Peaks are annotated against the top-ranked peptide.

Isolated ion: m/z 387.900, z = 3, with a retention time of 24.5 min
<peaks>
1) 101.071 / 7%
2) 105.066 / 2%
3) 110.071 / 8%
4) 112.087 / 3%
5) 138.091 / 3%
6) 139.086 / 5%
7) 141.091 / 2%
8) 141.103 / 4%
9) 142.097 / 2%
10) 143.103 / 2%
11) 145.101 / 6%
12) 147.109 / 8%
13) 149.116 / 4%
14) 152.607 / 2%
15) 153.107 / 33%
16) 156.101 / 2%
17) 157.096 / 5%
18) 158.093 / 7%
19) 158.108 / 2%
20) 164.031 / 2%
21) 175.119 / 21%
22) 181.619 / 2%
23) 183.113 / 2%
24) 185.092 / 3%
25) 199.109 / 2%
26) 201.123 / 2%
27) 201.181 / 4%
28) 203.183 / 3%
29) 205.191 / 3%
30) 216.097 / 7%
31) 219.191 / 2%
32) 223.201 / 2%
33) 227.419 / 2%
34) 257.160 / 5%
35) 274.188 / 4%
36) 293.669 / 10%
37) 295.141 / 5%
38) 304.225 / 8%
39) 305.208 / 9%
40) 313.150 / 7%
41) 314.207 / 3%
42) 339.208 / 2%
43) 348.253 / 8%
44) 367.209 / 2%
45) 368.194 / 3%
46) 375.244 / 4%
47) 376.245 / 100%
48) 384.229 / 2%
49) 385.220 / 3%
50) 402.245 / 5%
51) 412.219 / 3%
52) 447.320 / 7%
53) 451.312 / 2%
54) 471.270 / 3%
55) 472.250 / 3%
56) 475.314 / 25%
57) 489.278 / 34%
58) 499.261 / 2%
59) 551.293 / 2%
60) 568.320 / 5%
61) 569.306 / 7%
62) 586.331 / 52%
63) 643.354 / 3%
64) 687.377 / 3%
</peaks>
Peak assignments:
175.119: y1+
274.188: y2+
402.245: y3+
489.278: y4+
586.331: y5+
293.669: y5++
687.377: y6+
376.245: b1+
475.314: b2+
158.093: y1-NH3+
257.160: y2-NH3+
385.220: y3-NH3+
471.270: y4-H2O+
472.250: y4-NH3+
568.320: y5-H2O+
569.306: y5-NH3+
348.253: a1+
447.320: a2+
157.096: PS-CO internal
183.113: VT-H2O internal
185.092: PS internal
199.109: TP internal
201.123: VT internal
216.097: SQ internal
295.141: PSQ-H2O internal
313.150: PSQ internal
412.219: PSQV internal
101.071: immonium Q
112.087: immonium R-NH3
Possible peptides:
1. (+304.21)-AVTPSQVR (99%)
Modifications: an iTRAQ 8-plex tag on the N-terminus
Calculated monoisotopic mass: 1160.6820 Da
Share of listed intensity explained: 70%
Bond coverage: 7 of 7
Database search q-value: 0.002

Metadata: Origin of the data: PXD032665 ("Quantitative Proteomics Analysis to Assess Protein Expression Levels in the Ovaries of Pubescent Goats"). The sample is from Capra hircus. Conditions of this sample: strain: Anhui white goat; material: ovary; itraq mix: prepubertal and pubertal ovaries. Digestion: trypsin. Spectra from Q Exactive HF.